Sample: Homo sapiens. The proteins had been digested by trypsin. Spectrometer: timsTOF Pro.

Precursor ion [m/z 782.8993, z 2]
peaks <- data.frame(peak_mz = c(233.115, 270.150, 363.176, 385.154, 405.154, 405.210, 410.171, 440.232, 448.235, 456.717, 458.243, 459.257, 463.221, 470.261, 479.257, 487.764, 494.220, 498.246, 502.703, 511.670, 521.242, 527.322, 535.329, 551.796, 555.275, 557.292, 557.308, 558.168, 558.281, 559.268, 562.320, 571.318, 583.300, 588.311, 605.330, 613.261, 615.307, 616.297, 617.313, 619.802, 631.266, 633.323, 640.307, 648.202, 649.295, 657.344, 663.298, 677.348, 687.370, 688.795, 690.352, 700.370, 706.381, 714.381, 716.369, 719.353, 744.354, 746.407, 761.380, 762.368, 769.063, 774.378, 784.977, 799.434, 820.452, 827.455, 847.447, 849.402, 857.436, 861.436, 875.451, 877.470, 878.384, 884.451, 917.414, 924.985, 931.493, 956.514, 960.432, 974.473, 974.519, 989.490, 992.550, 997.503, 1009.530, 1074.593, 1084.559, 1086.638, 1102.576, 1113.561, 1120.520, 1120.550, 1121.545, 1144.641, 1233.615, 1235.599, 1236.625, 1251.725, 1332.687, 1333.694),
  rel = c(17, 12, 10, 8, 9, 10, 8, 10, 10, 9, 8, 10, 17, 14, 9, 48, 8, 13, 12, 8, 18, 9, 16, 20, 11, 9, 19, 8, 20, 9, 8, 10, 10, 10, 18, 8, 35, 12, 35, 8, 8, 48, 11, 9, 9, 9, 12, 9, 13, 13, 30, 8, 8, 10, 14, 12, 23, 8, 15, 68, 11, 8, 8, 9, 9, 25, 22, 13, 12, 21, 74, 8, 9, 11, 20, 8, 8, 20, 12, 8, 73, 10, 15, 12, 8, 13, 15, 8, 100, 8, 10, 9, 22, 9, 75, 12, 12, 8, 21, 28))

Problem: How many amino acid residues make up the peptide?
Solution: 14 residues in total.

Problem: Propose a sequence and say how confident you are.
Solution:
1. LGFSEVELVQMVVD | almost certain, 99%

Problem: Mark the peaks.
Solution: b10 at 1102.58, b11 at 1233.62, b8 at 875.45, b9 at 974.52, b7 at 762.37, b6 at 633.32, b6-H2O at 615.31, y6 at 690.35, b12 iso1 at 1333.69, b7-H2O at 744.35, b12 at 1332.69, b9-H2O at 956.51, a6 at 605.33, y4 at 463.22, y2 at 233.12, b10-H2O at 1084.56, int ELVQ at 470.26, b8-H2O at 857.44, b4 at 405.21, precursor-NH3++ at 774.38, int VQMV at 458.24